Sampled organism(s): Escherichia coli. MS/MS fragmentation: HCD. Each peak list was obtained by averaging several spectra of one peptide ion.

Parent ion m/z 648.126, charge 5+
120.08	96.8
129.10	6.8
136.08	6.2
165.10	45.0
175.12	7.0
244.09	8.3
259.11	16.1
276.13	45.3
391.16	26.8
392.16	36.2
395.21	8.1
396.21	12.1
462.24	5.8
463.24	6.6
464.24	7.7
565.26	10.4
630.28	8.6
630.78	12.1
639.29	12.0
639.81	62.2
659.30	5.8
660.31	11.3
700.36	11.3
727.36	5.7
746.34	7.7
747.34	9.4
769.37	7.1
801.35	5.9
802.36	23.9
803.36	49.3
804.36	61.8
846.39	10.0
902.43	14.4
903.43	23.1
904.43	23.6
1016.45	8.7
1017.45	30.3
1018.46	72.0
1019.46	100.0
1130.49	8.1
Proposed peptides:
#1 GRFTTHPNPNVGC[+57.0215]VIVKDGEIVGEGYHQR | 90%
Modified residues: carbamidomethylation on C13; Calculated monoisotopic mass: 3235.5945 Da; Explained intensity: 25%; Bond coverage: 7 of 28; Protein: Riboflavin biosynthesis protein RibD (ribD, P25539); Residues: 17-45; Taxon: Escherichia coli
Peaks accounted for: imm. F 120.08; b12(2+) 639.81; y5 660.31; b6 700.36; y7 846.39; int GEG 244.09; y8-H2O(2+) 464.24; b14(2+) 769.37; y1 175.12; imm. Y 136.08; b4 462.24